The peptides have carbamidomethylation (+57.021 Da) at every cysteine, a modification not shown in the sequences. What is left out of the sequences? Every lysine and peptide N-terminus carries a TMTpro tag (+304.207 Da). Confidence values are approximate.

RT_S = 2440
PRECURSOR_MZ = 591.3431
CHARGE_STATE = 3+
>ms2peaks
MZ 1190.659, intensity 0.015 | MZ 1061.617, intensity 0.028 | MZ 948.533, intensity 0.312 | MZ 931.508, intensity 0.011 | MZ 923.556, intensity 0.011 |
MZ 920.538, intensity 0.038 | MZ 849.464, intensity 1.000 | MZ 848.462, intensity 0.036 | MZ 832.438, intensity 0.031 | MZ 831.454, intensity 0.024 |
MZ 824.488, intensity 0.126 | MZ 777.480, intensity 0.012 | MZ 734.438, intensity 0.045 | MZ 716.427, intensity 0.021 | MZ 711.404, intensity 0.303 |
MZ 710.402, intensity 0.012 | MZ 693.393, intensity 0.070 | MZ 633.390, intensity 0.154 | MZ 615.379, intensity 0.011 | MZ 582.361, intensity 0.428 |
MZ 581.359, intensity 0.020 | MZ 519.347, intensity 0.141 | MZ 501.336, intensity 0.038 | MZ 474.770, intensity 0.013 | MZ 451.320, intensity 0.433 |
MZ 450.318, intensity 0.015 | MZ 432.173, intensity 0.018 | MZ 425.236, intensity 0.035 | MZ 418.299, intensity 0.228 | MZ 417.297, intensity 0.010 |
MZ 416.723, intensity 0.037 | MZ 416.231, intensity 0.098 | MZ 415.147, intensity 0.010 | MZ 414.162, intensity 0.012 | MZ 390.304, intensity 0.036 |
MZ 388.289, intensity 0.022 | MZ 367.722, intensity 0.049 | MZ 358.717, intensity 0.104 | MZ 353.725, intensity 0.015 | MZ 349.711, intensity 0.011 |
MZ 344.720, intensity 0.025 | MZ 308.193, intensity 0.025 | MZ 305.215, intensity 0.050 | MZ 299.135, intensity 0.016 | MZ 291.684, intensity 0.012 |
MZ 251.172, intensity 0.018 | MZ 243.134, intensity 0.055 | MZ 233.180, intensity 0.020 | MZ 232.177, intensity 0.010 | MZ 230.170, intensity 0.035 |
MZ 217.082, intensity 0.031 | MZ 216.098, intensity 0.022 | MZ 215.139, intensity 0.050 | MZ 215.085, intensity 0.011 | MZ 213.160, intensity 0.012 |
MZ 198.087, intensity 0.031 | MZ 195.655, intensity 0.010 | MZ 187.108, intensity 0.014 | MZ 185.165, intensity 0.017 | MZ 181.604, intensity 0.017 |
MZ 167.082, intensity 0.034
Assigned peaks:
- y1, 451.320
- y2, 582.361
- y2^2+, 291.684
- y3, 711.404
- y4, 824.488
- y5, 923.556
- b1, 418.299
- b2, 519.347
- b3, 633.390
- b4, 734.438
- b5, 849.464
- b6, 948.533
- b7, 1061.617
- b8, 1190.659
- y3-H2O, 693.393
- b2-H2O, 501.336
- b3-H2O, 615.379
- b4-H2O, 716.427
- b5-H2O, 831.454
- b5-NH3, 832.438
- b6-NH3, 931.508
- a1, 390.304
- a6, 920.538
- int. VL-CO, 185.165
- int. TN-H2O, 198.087
- int. VL, 213.160
- int. LE-CO, 215.139
- int. TN, 216.098
- int. TD, 217.082
- int. LE, 243.134
- int. TNTD, 432.173
- intact tag, 305.215
Top candidate: ITNTDVLEMK, near certain
Mods: only the fixed ones
Chemical formula: C65[13C]14H136N14[15N]4O24S
Calculated mass: 1771.0047 Da
Intensity explained: 84%
Bond coverage: 9 of 9
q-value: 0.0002
Protein match: Transmembrane emp24 domain-containing protein 5 (Tmed5, Q9CXE7)
Measured neutral mass: 1771.007 Da
Order taken from the database: none

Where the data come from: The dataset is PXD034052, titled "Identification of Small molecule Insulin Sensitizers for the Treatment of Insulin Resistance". Sample source (organism): Mus musculus. Reduction, alkylation, SP3 cleanup, trypsin/Lys-C digestion, TMTpro-16plex labelling, pooling, basic pH reverse-phase fractionation (24 fractions, 12 analysed), stage-tip desalting, LC-MS/MS on Orbitrap Eclipse. Protein digestion was performed with trypsin. Instrument and fragmentation method: Orbitrap Eclipse, HCD.